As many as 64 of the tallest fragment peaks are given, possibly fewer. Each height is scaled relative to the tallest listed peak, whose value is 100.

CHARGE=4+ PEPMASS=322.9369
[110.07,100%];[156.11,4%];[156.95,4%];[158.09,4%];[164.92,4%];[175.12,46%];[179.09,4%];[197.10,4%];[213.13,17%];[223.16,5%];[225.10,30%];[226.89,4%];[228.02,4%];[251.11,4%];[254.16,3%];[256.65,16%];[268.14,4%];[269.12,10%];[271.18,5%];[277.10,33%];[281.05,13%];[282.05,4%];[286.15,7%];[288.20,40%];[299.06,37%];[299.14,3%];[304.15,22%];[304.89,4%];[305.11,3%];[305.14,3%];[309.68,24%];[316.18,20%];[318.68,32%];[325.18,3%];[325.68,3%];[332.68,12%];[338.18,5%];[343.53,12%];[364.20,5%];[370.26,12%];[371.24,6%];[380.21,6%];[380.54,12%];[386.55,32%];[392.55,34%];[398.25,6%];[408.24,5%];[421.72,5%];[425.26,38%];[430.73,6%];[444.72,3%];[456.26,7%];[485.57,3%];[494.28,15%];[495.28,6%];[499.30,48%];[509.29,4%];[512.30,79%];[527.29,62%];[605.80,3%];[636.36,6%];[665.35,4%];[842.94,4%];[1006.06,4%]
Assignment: IERIGAHSHIR
Estimated confidence: 99%
Other possibilities: none
Theoretical neutral mass: 1287.7160 Da; Share of listed intensity explained: 54%; Protein match: RuvB-like 2 (RUVBL2, Q9Y230); Location: 19-29; Organism: Homo sapiens; Precursor neutral mass: 1287.718 Da
Identified fragments: 110.07 -> imm(H); 512.30 -> y4; 175.12 -> y1; 288.20 -> y2; 425.26 -> y3; 392.55 -> y10^3; 318.68 -> p-NH3^4; 225.10 -> internal-HS; 316.18 -> y5-H2O^2; 213.13 -> y3^2; 256.65 -> y4^2; 494.28 -> y4-H2O; 286.15 -> internal-ER; 456.26 -> internal-ERIG; 398.25 -> internal-RIGA; 380.21 -> y7-H2O^2; 371.24 -> a3; 271.18 -> y2-NH3; 338.18 -> internal-SHI; 408.24 -> y3-NH3; 268.14 -> internal-ER-H2O; 197.10 -> internal-HS-CO; 158.09 -> y1-NH3; 325.18 -> y5^2

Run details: Source species: Homo sapiens. Digest: trypsin. For these spectra the fragmentation method was HCD.